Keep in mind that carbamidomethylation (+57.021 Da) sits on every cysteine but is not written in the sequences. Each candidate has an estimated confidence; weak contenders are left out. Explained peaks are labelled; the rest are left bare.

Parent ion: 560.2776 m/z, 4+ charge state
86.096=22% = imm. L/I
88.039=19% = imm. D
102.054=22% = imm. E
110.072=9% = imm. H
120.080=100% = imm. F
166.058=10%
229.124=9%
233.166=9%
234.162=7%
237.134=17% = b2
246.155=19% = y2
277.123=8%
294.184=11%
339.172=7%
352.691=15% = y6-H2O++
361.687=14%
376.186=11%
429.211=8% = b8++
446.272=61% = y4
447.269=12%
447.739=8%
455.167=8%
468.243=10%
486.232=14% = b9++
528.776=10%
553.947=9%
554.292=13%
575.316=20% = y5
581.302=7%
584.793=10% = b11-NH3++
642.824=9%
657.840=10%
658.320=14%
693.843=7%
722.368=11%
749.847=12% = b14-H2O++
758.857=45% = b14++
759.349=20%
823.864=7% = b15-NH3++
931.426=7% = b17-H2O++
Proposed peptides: {"VHLGDTPHNLTESDFESLAR": "fairly high"}
PTMs: none
Calculated monoisotopic mass: 2237.0713 Da
Error: +4.5 ppm
Explained intensity: 64%
Bond coverage: 7 of 19
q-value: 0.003
From protein: Vacuolar protein sorting-associated protein 4 (L484_022368, W9QRN7)
Observed mass: 2237.081 Da
Stretches of unproven order: V1-H2, L3-H8, L10-D14, S17-L18, A19-R20

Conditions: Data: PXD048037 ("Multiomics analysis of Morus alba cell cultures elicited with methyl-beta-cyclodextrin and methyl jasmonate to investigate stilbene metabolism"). Source organism: Morus alba. Recorded for this sample: material: suspension culture cells; extract: total protein, phenol extraction, tryptic digest. Digestion was done with trypsin. MS/MS on 6550 iFunnel Q-TOF LC/MS, fragmentation by CID.